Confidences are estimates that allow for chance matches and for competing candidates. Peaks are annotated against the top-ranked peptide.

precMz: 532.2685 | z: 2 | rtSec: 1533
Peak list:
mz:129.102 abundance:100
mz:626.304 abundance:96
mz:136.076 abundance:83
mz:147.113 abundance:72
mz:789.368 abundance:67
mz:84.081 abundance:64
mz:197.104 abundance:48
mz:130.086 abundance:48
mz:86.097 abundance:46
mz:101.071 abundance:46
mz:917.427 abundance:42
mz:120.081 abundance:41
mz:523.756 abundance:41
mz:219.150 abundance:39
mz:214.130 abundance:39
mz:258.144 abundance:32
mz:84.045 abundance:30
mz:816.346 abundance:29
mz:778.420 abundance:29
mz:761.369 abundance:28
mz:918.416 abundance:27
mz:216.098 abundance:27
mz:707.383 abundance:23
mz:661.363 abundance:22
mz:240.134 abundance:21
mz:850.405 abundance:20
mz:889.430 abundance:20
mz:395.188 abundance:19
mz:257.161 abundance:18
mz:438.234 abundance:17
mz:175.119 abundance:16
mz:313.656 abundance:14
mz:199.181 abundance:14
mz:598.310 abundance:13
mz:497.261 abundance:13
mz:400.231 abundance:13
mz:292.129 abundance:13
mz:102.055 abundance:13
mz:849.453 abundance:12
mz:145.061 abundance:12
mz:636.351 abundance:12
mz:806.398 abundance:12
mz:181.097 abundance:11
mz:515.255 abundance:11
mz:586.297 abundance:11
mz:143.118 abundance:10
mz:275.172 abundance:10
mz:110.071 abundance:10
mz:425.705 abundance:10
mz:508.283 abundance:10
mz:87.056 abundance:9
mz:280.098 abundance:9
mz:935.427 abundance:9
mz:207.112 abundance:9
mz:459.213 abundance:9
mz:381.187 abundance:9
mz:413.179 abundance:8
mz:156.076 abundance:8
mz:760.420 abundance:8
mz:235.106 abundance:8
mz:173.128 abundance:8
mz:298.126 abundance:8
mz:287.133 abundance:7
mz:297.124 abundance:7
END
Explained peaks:
mz,ion
147.11,y1
275.17,y2
438.23,y3
850.41,y6
425.71,y6 2+
214.13,b2
497.26,b4
626.30,b5
313.66,b5 2+
789.37,b6
395.19,b6 2+
917.43,b7
459.21,b7 2+
129.10,y1-H2O
130.09,y1-NH3
257.16,y2-H2O
258.14,y2-NH3
197.10,b2-NH3
598.31,a5
761.37,a6
889.43,a7
523.76,precursor-NH3 2+
292.13,internal YQ
413.18,internal PWE
84.05,E-H2O immonium
84.08,K-NH3 immonium
101.07,Q immonium
102.06,E immonium
136.08,Y immonium
Shortlist:
1. GRPWEYQK (very strong)
Modifications: none
Calculated mass: 1062.5247 Da
Matched intensity: 65%
Backbone bonds with an ion: 5 of 7
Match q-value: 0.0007

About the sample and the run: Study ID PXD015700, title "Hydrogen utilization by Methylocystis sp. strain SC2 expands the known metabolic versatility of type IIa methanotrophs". The sample comes from Methylocystis hydrogenophila. Conditions of this sample: strain: SC2; material: cells. Digestion enzyme: trypsin. Instrument for these spectra: Q Exactive.